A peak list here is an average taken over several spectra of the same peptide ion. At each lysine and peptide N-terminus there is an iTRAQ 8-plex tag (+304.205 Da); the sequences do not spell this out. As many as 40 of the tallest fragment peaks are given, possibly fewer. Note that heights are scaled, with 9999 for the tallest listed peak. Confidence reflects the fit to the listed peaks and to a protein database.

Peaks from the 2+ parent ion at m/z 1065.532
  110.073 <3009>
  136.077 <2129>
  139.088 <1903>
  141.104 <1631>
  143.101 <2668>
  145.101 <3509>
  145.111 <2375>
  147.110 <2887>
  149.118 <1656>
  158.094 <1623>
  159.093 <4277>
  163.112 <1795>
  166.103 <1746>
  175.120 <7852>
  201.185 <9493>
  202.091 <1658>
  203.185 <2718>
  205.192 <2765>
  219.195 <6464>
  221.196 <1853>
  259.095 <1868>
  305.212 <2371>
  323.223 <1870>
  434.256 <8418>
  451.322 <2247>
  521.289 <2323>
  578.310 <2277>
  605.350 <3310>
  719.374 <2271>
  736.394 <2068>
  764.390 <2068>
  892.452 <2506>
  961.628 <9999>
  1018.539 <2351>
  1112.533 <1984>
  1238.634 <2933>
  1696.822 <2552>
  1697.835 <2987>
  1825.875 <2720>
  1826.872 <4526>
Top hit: ESGWQGYWIDAASSLR (99%)
Formula: C89[13C]7H140N25[15N]O29
Calculated mass: 2129.0485 Da
Protein match: Aspartate-semialdehyde dehydrogenase (asd, P0A9Q9)
Location: 87-102
Order not fixed by the main ion series: G6-Y7, W8-I9, D10-L15
Ions assigned:
136.077 Imm-Y
158.094 y1-NH3
159.093 Imm-W
175.120 y1
305.212 whole tag
434.256 b1
521.289 b2
578.310 b3
719.374 y7
736.394 a4
764.390 b4
892.452 b5
1018.539 y9
1112.533 b7
1238.634 y11
1696.822 y15
1697.835 y15 iso1
1825.875 b14-NH3
1826.872 b14-NH3 iso1

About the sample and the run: Organism of origin: Escherichia coli. Fragmented using HCD.